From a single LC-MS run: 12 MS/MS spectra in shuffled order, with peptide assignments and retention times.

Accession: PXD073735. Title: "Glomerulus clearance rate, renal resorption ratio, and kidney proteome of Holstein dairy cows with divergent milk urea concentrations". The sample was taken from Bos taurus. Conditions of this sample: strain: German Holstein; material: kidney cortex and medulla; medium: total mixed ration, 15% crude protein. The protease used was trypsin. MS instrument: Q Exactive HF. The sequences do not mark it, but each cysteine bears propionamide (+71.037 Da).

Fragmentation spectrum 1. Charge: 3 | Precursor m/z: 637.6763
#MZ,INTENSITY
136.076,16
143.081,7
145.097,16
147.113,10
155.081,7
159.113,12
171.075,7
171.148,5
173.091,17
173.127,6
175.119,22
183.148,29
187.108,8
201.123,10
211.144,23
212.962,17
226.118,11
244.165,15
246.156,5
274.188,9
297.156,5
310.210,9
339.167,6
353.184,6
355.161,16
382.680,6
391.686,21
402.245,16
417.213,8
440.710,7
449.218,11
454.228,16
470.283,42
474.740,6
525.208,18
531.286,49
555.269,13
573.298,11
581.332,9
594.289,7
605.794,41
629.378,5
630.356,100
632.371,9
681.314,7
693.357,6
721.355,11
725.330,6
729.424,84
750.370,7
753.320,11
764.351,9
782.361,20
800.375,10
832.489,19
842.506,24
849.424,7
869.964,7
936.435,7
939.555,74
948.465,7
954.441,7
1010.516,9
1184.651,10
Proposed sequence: ATPGAEVTGSTPLVVEQVR [99%]
Fragment annotation:
- 145.097: a2
- 155.081: b2-H2O
- 173.091: b2
- 173.127: int(VT-CO)
- 175.119: y1
- 183.148: int(PL-CO)
- 201.123: int(VT)
- 211.144: int(PL)
- 226.118: int(PGA)
- 274.188: y2
- 310.210: int(PLV)
- 355.161: int(PGAE)
- 402.245: y3
- 454.228: int(PGAEV)
- 470.283: y8^2
- 531.286: y4
- 630.356: y5
- 729.424: y6
- 842.506: y7
- 869.964: y17^2
- 939.555: y8
- 954.441: b11-H2O
- 1184.651: y11
Retention time: 52.6 min

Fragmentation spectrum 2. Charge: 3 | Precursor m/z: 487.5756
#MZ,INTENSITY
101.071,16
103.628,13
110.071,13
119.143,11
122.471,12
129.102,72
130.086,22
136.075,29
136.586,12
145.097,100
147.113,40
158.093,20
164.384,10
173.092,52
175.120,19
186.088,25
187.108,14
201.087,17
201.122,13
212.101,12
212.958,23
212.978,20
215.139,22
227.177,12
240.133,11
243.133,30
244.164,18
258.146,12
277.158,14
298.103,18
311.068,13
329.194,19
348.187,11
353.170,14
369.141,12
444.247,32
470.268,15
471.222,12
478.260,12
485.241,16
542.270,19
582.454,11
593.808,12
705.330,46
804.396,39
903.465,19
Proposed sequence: TANAEAVVYGHGSGK [99%]
Fragment annotation:
- 110.071: immonium H
- 129.102: y1-H2O
- 130.086: y1-NH3
- 136.075: immonium Y
- 145.097: a2
- 147.113: y1
- 158.093: int(AN-CO)
- 173.092: b2
- 186.088: int(AN)
- 187.108: y2-NH3
- 201.087: int(AE)
- 348.187: y4
- 353.170: y7^2
- 485.241: y5
- 542.270: y6
- 705.330: y7
- 804.396: y8
- 903.465: y9
Retention time: 22.0 min

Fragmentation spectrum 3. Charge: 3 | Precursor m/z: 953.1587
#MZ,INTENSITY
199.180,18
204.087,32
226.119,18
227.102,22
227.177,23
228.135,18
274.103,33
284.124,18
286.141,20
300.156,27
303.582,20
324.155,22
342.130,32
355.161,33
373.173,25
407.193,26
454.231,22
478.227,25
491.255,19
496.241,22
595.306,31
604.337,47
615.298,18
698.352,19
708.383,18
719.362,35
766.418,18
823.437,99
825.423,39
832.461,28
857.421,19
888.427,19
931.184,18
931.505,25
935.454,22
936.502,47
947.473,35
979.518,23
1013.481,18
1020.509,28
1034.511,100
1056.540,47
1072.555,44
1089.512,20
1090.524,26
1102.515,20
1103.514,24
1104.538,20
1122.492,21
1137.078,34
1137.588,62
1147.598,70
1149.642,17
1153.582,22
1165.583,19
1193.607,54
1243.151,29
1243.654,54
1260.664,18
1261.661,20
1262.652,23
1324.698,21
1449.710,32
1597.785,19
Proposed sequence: ADSVVLEWRPGSTAQILSDLDLTSQR [99%]
Fragment annotation:
- 199.180: int(IL-CO)
- 227.177: int(IL)
- 274.103: b3
- 355.161: b4-H2O
- 373.173: b4
- 454.231: b5-H2O
- 491.255: y4
- 604.337: y5
- 719.362: y6
- 832.461: y7
- 947.473: y8
- 979.518: y18^2
- 1034.511: y9
- 1056.540: b9
- 1072.555: y19^2
- 1137.078: y20^2
- 1137.588: y20^2 M+1
- 1147.598: y10
- 1153.582: b10
- 1193.607: y21^2
- 1243.151: y22^2
- 1243.654: y11-NH3
- 1260.664: y11
- 1261.661: y11 M+1
- 1597.785: b15
Retention time: 80.9 min

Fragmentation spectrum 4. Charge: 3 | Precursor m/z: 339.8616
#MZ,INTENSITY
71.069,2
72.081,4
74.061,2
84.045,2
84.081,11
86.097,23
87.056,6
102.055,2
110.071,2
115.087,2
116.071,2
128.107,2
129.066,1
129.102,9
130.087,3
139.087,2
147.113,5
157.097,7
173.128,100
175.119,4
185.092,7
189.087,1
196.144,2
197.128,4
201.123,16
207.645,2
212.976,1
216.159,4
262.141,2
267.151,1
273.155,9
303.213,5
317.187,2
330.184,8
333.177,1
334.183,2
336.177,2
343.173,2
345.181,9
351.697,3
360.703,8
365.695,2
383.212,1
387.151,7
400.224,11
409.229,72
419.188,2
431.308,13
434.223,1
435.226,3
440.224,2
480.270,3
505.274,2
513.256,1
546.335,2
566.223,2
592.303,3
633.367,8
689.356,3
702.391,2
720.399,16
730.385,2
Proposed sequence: SLPSSDKRK [99%]
Fragment annotation:
- 74.061: y1^2
- 84.081: immonium K-NH3
- 86.097: immonium L/I
- 129.102: y1-H2O
- 130.087: y1-NH3
- 147.113: y1
- 157.097: int(PS-CO)
- 173.128: a2
- 185.092: int(PS)
- 201.123: b2
- 207.645: y3-NH3^2
- 216.159: y3^2
- 273.155: y7^3
- 303.213: y2
- 317.187: y5^2
- 334.183: precursor-NH3^3
- 351.697: y6-H2O^2
- 360.703: y6^2
- 387.151: int(PSSD)
- 400.224: y7-H2O^2
- 409.229: y7^2
- 431.308: y3
- 546.335: y4
- 633.367: y5
- 702.391: y6-H2O
- 720.399: y6
Probable second peptide in the scan: ARDPPPAHR (3+, m/z 339.52): y1 175.119, b3 343.173, y3 383.212, b4 440.224, y4 480.270
Retention time: 8.2 min

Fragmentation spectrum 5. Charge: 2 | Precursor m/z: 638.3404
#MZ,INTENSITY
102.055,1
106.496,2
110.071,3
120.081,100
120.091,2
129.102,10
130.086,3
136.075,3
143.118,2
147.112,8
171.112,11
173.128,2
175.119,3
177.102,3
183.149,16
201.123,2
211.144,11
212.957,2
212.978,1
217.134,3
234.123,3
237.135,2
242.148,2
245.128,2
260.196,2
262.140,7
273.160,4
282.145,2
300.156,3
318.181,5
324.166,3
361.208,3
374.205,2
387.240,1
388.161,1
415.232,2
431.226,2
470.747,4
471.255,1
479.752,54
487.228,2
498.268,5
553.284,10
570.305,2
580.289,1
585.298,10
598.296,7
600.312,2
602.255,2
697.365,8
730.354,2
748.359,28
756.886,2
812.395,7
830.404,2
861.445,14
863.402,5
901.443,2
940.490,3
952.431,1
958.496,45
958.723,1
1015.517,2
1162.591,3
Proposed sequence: LGFPLYSHVDK [99%]
Fragment annotation:
- 110.071: immonium H
- 120.081: immonium F
- 129.102: y1-H2O
- 130.086: y1-NH3
- 136.075: immonium Y
- 143.118: a2
- 147.112: y1
- 171.112: b2
- 183.149: int(PL-CO)
- 211.144: int(PL)
- 217.134: int(FP-CO)
- 237.135: int(HV)
- 245.128: int(FP)
- 262.140: y2
- 318.181: b3
- 324.166: int(SHV)
- 361.208: y3
- 374.205: int(PLY)
- 387.240: a4
- 388.161: int(YSH)
- 415.232: b4
- 431.226: y7^2
- 470.747: y8-H2O^2
- 479.752: y8^2
- 487.228: int(YSHV)
- 498.268: y4
- 553.284: y9^2
- 585.298: y5
- 598.296: int(PLYSH)
- 697.365: int(PLYSHV)
- 730.354: y6-H2O
- 748.359: y6
- 861.445: y7
- 940.490: y8-H2O
- 958.496: y8
- 1162.591: y10
Retention time: 50.3 min

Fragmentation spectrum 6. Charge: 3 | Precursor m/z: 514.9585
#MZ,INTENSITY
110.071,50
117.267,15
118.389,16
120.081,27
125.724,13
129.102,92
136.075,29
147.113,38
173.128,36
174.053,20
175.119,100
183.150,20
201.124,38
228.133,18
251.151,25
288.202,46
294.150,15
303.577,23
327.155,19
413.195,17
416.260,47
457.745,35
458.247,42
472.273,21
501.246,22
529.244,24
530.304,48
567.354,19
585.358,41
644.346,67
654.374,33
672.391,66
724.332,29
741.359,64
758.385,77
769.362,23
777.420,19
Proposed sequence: KLETLSLNNNQLR [99%]
Fragment annotation:
- 173.128: int(LS-CO)
- 175.119: y1
- 201.124: int(LS)
- 228.133: int(LN)
- 288.202: y2
- 416.260: y3
- 472.273: b4
- 530.304: y4
- 567.354: b5-H2O
- 585.358: b5
- 644.346: y5
- 654.374: b6-H2O
- 672.391: b6
- 741.359: y6-NH3
- 758.385: y6
Retention time: 40.2 min

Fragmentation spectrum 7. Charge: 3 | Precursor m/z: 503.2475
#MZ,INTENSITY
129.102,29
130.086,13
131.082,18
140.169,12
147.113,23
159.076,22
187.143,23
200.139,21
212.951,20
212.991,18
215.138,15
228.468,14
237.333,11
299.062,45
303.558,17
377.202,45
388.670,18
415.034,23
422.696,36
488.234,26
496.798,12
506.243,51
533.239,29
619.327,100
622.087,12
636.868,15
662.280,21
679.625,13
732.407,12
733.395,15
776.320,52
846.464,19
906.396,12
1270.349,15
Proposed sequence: M[Oxidation]KGEAENILETEK [99%]
Fragment annotation:
- 129.102: y1-H2O
- 130.086: y1-NH3
- 147.113: y1
- 377.202: y3
- 388.670: b7^2
- 488.234: y4-H2O
- 506.243: y4
- 533.239: b5
- 619.327: y5
- 662.280: b6
- 732.407: y6
- 776.320: b7
- 846.464: y7
Retention time: 29.8 min

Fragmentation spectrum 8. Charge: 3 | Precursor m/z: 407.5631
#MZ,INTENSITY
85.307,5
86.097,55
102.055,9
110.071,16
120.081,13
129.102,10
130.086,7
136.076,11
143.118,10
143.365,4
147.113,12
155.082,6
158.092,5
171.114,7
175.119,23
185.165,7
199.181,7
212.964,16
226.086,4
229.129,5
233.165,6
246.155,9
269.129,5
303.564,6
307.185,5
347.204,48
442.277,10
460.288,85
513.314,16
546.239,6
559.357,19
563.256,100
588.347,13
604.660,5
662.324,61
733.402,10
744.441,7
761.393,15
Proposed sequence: RFSGDVVLTAR [99%]
Fragment annotation:
- 86.097: immonium L/I
- 120.081: immonium F
- 158.092: y1-NH3
- 175.119: y1
- 229.129: y2-NH3
- 246.155: y2
- 347.204: y3
- 442.277: y4-H2O
- 460.288: y4
- 559.357: y5
- 563.256: b5
- 662.324: b6
- 733.402: a7
- 761.393: b7
Retention time: 38.9 min

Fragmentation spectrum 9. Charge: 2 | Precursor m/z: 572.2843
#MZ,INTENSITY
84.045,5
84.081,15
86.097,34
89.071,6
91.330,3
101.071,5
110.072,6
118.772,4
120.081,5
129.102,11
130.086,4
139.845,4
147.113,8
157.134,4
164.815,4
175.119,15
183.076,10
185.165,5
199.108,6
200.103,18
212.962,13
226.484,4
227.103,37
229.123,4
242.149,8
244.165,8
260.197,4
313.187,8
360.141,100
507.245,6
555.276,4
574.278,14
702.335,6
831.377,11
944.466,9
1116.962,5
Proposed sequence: AQLEQGGPGMR [99%]
Fragment annotation:
- 84.045: immonium E-H2O
- 86.097: immonium L/I
- 101.071: immonium Q
- 175.119: y1
- 183.076: b2-NH3
- 200.103: b2
- 313.187: b3
- 574.278: y6
- 702.335: y7
- 831.377: y8
- 944.466: y9
Retention time: 22.3 min

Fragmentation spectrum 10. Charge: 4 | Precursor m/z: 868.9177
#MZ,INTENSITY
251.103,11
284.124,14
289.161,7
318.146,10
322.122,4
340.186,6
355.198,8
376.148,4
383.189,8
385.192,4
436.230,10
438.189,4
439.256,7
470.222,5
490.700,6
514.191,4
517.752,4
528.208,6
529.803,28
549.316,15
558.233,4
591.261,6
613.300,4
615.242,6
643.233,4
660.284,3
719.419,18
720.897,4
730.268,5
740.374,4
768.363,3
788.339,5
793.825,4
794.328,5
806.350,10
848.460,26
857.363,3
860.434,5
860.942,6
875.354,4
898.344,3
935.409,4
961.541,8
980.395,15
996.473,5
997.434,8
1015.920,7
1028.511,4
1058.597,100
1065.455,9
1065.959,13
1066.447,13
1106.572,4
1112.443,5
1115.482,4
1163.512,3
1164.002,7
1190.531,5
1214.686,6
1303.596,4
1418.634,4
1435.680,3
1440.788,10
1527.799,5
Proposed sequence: FCTPASQCPIIDPDWESPEGVPIEGIIFGGR [99%]
Fragment annotation:
- 284.124: int(PEG)
- 289.161: y3
- 322.122: b2
- 340.186: int(PIE)
- 383.189: int(PEGV)
- 385.192: int(CPI)
- 436.230: y4
- 439.256: int(PIID)
- 514.191: int(DPDW)
- 528.208: int(PDWE)
- 529.803: y10^2
- 549.316: y5
- 558.233: int(PASQC)
- 591.261: b5
- 615.242: int(PDWES)
- 660.284: b6-H2O
- 719.419: y7
- 720.897: y14^2
- 788.339: b7-H2O
- 806.350: b7
- 848.460: y8
- 961.541: y9
- 980.395: b8
- 1058.597: y10
- 1190.531: b10
- 1214.686: y12
- 1418.634: b12
- 1440.788: y14
- 1527.799: y15
Retention time: 83.0 min

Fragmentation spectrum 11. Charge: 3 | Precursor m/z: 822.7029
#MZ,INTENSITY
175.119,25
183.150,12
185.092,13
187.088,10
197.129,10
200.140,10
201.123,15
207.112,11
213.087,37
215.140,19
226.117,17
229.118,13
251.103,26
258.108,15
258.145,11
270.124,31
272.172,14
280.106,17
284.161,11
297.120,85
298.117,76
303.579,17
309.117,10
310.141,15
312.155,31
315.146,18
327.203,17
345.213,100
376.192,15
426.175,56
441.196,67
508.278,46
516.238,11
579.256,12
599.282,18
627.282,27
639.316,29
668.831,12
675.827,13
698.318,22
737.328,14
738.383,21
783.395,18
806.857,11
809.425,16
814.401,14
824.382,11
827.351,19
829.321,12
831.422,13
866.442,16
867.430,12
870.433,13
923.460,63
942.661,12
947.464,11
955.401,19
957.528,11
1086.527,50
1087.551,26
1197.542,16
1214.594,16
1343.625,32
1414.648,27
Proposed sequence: [Gln->pyro-Glu]-QWQPDVEWAEQYGGAVMYPTK [90%]
Fragment annotation:
- 185.092: int(PD-CO)
- 201.123: int(VE-CO)
- 213.087: int(PD)
- 226.117: int(QP)
- 229.118: int(VE)
- 258.108: int(EQ)
- 270.124: a2
- 280.106: b2-H2O
- 298.117: b2
- 312.155: int(PDV)
- 315.146: int(WQ)
- 327.203: y3-H2O
- 345.213: y3
- 426.175: b3
- 441.196: int(PDVE)
- 508.278: y4
- 599.282: y11-NH3^2
- 639.316: y5
- 698.318: int(PDVEWA)
- 737.328: b6
- 738.383: y6
- 809.425: y7
- 866.442: y8
- 923.460: y9
- 1086.527: y10
- 1197.542: y11-NH3
- 1214.594: y11
- 1343.625: y12
- 1414.648: y13
Retention time: 82.0 min

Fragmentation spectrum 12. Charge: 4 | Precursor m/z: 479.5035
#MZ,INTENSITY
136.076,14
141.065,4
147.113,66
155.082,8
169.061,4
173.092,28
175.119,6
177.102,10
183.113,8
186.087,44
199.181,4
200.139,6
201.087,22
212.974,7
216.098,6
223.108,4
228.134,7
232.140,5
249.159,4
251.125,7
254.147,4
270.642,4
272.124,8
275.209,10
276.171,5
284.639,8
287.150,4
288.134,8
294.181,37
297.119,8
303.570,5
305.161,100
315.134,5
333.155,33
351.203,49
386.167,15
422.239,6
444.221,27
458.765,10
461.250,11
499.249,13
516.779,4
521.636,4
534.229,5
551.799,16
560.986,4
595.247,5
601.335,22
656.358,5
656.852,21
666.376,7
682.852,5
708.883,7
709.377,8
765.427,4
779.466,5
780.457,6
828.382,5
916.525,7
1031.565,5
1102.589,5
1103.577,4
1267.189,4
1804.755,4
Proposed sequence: AEANLSQVADHLDYIKK [99%]
Fragment annotation:
- 136.076: immonium Y
- 147.113: y1
- 173.092: a2
- 201.087: b2
- 272.124: b3
- 275.209: y2
- 386.167: b4
- 458.765: y7^2
- 499.249: b5
- 551.799: y9^2
- 601.335: y10^2
- 656.358: y11-H2O^2
- 656.852: y11-NH3^2
- 666.376: y5
- 708.883: y12^2
- 765.427: y13^2
- 779.466: y6
- 916.525: y7
- 1102.589: y9
Retention time: 50.1 min